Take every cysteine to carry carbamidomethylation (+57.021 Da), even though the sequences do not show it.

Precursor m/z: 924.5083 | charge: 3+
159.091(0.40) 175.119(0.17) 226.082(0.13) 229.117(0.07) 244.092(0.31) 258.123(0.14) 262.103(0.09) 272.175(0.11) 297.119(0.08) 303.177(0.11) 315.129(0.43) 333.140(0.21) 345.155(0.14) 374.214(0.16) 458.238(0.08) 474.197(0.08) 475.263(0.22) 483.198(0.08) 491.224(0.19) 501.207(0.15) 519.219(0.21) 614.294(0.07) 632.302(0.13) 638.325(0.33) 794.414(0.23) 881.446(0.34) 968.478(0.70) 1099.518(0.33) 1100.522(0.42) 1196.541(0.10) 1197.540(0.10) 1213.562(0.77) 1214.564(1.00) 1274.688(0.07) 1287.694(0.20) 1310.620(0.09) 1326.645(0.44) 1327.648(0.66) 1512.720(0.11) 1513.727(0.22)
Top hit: VELSYRPVITEPLTTEEQGGIALKK
Conf.: 0.60
Measured neutral mass: 2770.503 Da
Peak identities:
- 1274.688: y12
- 229.117: b2
- 1287.694: b11
Probable second peptide in the scan: SSSAWLNMSSGVYTAQR/2 at m/z 922.93, with y1 175.119, b3 262.103, y2 303.177, b4 333.140, y3 374.214, y4 475.263, b5 519.219, b6 632.302, y5 638.325, y7 794.414, y8 881.446, y9 968.478, y10 1099.518, y11 1213.562, y12 1326.645, y13 1512.720

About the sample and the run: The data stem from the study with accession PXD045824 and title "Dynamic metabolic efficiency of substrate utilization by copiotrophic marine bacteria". Species listed for the study: Alteromonas macleodii and Ruegeria pomeroyi DSS-3. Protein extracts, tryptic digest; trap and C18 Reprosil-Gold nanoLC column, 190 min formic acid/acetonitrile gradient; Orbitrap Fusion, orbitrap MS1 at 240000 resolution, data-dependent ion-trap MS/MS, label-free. Experimental condition: strain: DSS-3; material: cells; medium: acetate. Digested with trypsin. Instrument | Orbitrap Fusion.